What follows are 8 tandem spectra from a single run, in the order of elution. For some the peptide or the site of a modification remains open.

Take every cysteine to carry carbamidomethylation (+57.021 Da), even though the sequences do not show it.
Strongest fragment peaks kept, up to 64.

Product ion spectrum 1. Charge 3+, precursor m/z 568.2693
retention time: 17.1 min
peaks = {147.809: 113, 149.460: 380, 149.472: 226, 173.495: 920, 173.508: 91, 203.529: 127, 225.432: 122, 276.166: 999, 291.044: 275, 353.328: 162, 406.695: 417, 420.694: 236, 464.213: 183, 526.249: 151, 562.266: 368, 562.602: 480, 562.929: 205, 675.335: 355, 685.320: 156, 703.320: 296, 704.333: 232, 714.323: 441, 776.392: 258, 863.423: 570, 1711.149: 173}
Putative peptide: MRAENTHSTGQVDTR
Certainty: 0.90
Other candidates: none in contention
Precursor error: +0.5 ppm
Share of listed intensity explained: 48%
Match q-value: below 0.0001
Order taken from the database: M1-T6, T9-D13, T14-R15
Peak assignments:
ion	m/z
y2	276.166
b7(2+)	420.694
b8(2+)	464.213
p-H2O(3+)	562.266
p-H2O(3+)+i	562.602
b6	703.320
b13(2+)	714.323
y7	776.392
y8	863.423

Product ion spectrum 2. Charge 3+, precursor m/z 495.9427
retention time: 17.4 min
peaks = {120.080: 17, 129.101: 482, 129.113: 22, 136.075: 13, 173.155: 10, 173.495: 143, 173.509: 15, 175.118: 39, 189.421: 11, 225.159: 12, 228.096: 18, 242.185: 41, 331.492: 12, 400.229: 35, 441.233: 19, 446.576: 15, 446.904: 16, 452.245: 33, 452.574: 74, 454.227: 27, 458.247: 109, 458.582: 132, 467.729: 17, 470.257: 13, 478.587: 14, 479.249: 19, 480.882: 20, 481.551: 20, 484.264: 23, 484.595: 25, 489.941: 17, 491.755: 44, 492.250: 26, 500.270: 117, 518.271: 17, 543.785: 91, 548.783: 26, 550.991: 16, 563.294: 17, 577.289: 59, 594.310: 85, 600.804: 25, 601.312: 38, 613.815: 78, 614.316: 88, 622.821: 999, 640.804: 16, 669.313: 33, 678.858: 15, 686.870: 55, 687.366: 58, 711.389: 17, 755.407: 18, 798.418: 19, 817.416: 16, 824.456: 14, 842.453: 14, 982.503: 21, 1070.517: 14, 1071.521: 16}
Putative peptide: LKGTSPSSATRPQR
Certainty: 0.99
Other candidates: none in contention
Precursor error: +0.2 ppm
Share of listed intensity explained: 60%
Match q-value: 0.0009
Order taken from the database: P6-R11, P12-Q13
Peak assignments:
ion	m/z
immonium R	129.113
y1	175.118
b2-NH3	225.159
b2	242.185
y3	400.229
y13(3+)	458.247
y13(3+)+i	458.582
b5-NH3	470.257
p-H2O(3+)	489.941
y9-NH3(2+)	491.755
y9(2+)	500.270
y10(2+)	543.785
y11(2+)	594.310
y12-H2O(2+)	613.815
y12-H2O(2+)+i	614.316
y12(2+)	622.821
y13(2+)	686.870
y13(2+)+i	687.366
y6-NH3	711.389
y7-NH3	798.418
y9-NH3	982.503

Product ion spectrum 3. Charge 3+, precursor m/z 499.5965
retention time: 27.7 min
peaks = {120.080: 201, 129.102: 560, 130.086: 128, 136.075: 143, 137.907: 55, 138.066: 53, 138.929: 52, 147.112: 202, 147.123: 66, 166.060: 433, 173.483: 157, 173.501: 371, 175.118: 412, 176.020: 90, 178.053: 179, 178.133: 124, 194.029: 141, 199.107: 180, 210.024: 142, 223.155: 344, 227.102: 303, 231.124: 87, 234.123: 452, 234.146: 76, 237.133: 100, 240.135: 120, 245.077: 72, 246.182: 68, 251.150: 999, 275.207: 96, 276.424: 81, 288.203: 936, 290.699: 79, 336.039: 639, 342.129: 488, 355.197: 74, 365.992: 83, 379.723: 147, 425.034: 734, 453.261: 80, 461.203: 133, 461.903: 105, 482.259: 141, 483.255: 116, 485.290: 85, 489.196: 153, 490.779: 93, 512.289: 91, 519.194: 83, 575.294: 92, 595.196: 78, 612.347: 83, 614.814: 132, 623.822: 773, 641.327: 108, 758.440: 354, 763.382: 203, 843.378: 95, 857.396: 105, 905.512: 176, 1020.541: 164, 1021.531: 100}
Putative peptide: LHPEDFPEKEKK
Certainty: 0.99
Other candidates: none in contention
Precursor error: +0.4 ppm
Share of listed intensity explained: 40%
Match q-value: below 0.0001
Order taken from the database: P7-E10
Peak assignments:
ion	m/z
immonium F	120.080
y1-H2O	129.102
y1-NH3	130.086
y1	147.112
a2	223.155
b2	251.150
y2	275.207
internal PED	342.129
internal PEK	355.197
y6(2+)	379.723
y7(2+)	453.261
y11(3+)	461.903
internal PEDF	489.196
y9(2+)	575.294
y10-H2O(2+)	614.814
y10(2+)	623.822
y6	758.440
y7	905.512
y8	1020.541

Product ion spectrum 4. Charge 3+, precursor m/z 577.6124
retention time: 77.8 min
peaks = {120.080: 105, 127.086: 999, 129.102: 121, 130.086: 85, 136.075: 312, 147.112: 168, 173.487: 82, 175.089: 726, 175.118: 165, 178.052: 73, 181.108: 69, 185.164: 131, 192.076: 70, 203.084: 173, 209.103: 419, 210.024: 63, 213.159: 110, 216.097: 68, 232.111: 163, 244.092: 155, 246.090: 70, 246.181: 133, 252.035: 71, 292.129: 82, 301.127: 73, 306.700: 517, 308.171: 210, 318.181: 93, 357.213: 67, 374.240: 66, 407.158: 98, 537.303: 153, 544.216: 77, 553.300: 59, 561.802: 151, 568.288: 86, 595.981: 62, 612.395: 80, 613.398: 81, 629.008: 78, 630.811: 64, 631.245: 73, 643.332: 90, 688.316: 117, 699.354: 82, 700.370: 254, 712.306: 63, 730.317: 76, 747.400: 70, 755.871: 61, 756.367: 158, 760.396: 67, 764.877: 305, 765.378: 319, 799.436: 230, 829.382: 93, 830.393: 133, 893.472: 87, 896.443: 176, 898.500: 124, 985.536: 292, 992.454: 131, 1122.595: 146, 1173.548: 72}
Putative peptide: AMNEYHSVVYYQVK
Certainty: 0.99
Other candidates: none in contention
Precursor error: +1.1 ppm
Share of listed intensity explained: 45%
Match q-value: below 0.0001
Order taken from the database: N3-E4
Peak assignments:
ion	m/z
y1-H2O	129.102
y1-NH3	130.086
immonium Y	136.075
y1	147.112
a2	175.089
b2	203.084
y2	246.181
y3-NH3	357.213
y3	374.240
internal NEY	407.158
y4	537.303
internal NEYH	544.216
y9(2+)	561.802
y10(2+)	643.332
y5	700.370
y12-H2O(2+)	755.871
y12-NH3(2+)	756.367
y12(2+)	764.877
y12(2+)+i	765.378
y6	799.436
y13(2+)	830.393
y7	898.500
y8	985.536
y9	1122.595

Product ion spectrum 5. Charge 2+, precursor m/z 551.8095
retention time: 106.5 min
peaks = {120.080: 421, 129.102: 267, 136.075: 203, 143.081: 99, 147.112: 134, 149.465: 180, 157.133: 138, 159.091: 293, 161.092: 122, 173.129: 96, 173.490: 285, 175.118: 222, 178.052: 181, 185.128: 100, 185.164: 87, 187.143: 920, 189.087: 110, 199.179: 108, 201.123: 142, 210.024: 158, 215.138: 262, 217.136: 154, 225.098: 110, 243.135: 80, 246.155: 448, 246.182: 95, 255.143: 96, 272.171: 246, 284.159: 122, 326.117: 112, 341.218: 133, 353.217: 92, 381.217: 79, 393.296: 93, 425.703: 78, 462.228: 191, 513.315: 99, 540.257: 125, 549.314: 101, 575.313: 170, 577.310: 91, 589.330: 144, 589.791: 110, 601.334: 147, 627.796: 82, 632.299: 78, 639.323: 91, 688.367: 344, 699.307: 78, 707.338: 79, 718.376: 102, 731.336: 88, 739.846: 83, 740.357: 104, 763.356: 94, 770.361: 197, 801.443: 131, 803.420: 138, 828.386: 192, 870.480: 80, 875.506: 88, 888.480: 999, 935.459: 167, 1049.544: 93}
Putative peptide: TISLSSLEPR
Certainty: 0.99
Other candidates: none in contention
Precursor error: +1.3 ppm
Share of listed intensity explained: 34%
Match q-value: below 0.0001
Order taken from the database: T1-I2, L7-E8
Peak assignments:
ion	m/z
y1	175.118
a2	187.143
b2	215.138
y2-NH3	255.143
y2	272.171
b3-H2O	284.159
b6	589.330
y5	601.334
y6	688.367
y7	801.443
y8-H2O	870.480
y8	888.480

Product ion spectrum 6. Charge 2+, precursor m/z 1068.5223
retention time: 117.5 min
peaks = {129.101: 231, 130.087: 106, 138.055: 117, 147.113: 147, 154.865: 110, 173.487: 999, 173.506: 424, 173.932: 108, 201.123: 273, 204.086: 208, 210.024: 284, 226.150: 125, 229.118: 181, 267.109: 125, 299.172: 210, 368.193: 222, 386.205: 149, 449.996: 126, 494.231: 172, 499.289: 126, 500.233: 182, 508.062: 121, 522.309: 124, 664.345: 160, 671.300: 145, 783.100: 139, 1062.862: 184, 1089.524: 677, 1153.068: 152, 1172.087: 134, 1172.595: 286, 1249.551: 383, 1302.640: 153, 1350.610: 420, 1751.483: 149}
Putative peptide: IGQSLSSLTCPAEQGIMSEK
Certainty: 0.90
Other candidates: none in contention
Precursor error: +2.9 ppm
Share of listed intensity explained: 38%
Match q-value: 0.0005
Order taken from the database: I1-Q3, S6-L8, P11-Q14, G15-I16, M17-E19
Peak assignments:
ion	m/z
y1-H2O	129.101
y1-NH3	130.087
y1	147.113
b3	299.172
b4-H2O	368.193
b4	386.205
y4	494.231
b5	499.289
y6	664.345
y10	1089.524
y11	1249.551
y12	1350.610

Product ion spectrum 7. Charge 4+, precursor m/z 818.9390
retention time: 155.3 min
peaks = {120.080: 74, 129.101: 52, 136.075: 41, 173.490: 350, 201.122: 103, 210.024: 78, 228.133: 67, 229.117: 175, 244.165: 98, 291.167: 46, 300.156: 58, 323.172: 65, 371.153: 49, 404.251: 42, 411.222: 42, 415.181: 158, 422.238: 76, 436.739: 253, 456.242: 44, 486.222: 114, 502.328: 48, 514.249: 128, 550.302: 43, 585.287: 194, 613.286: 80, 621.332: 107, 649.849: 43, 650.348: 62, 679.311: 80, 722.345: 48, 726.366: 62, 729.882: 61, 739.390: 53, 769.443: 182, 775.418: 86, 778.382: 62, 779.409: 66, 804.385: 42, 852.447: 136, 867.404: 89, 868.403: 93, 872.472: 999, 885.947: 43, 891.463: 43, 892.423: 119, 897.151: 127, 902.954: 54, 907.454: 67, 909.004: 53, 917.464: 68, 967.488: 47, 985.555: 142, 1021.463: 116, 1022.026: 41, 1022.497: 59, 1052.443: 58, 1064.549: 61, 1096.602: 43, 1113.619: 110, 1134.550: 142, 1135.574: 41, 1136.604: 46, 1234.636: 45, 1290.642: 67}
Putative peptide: VEADVAPPQVQGDLKTPDLSVQLPSADLELK
Certainty: 0.90
Other candidates: none in contention
Precursor error: +2.5 ppm
Share of listed intensity explained: 49%
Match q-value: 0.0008
Order taken from the database: V1-E2, P7-Q9, V10-V21, S25-D27, L28-K31
Peak assignments:
ion	m/z
y1-H2O	129.101
a2	201.122
internal QV	228.133
b2	229.117
b3	300.156
internal PPQ	323.172
internal PSAD	371.153
b4	415.181
internal PPQV	422.238
y8(2+)	436.739
y4	502.328
b5	514.249
internal PPQVQ	550.302
b6	585.287
internal PSADLE	613.286
y7	775.418
y8	872.472
b9	907.454
y9	985.555
b20-H2O(2+)	1022.026
y10-NH3	1096.602
y10	1113.619
b22-H2O(2+)	1135.574

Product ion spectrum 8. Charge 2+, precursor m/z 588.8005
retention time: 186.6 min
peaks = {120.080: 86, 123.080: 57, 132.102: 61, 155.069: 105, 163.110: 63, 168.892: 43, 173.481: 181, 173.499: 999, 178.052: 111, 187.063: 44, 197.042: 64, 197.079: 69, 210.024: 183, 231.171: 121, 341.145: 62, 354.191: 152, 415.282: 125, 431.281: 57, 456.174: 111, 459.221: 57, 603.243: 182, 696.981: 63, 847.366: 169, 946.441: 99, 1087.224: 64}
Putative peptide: TPQSQAVSM[Oxidation]VL
Certainty: 0.60
Other candidates: none in contention
Peak assignments:
ion	m/z
y1	132.102
y2	231.171
b9	946.441

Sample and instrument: Source organism: Mus musculus. The study asks why tumor-associated macrophages cross-present antigens poorly, linking this to hyperactive lysosomal cysteine protease activity, and tests a lysosome-targeted DNA nanodevice (E64-DNA) that inhibits these proteases in mouse tumor models. Proteomics compared whole-cell lysates of M1 and M2 bone marrow-derived macrophages and sorted M1-like and M2-like tumor-associated macrophages. The protease here was trypsin. Peptides were fragmented with HCD and the spectra were recorded on Orbitrap Fusion Lumos.